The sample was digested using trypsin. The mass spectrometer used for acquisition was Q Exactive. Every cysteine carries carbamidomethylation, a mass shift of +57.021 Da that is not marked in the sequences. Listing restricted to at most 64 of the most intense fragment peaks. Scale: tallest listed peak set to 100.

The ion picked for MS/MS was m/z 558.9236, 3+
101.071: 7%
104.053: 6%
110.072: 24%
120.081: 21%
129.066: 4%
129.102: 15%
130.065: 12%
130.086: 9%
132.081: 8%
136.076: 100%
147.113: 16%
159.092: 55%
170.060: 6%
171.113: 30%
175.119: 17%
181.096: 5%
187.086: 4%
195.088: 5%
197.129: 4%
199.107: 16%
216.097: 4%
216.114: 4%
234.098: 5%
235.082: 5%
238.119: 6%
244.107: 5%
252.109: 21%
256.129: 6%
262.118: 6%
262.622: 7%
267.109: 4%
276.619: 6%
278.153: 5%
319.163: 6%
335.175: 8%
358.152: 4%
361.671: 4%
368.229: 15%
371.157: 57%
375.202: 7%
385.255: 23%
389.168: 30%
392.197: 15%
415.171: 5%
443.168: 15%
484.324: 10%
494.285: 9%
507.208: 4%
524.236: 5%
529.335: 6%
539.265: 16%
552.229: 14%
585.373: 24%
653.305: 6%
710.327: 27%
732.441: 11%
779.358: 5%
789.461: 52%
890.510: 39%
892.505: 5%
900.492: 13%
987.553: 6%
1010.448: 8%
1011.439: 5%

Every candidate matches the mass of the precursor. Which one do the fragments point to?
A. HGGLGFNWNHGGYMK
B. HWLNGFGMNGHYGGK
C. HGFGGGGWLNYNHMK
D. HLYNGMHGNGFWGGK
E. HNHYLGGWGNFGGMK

Answer: E

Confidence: 99%
Peaks accounted for: 104.053 [immonium M], 110.072 [immonium H], 120.081 [immonium F], 129.102 [y1-H2O], 130.086 [y1-NH3], 136.076 [immonium Y], 147.113 [y1], 159.092 [immonium W], 171.113 [internal-LG], 195.088 [b3++], 216.114 [internal-GW-CO], 234.098 [b2-H2O], 235.082 [b2-NH3], 244.107 [internal-GW], 252.109 [b2], 262.118 [internal-NF], 276.619 [b4++], 278.153 [y2], 335.175 [y3], 358.152 [internal-WGN], 361.671 [b6++], 371.157 [b3-H2O], 389.168 [b3], 392.197 [y4], 415.171 [internal-NHY], 524.236 [a4], 539.265 [y5], 552.229 [b4], 653.305 [y6], 710.327 [y7], 779.358 [b7], 1010.448 [y10]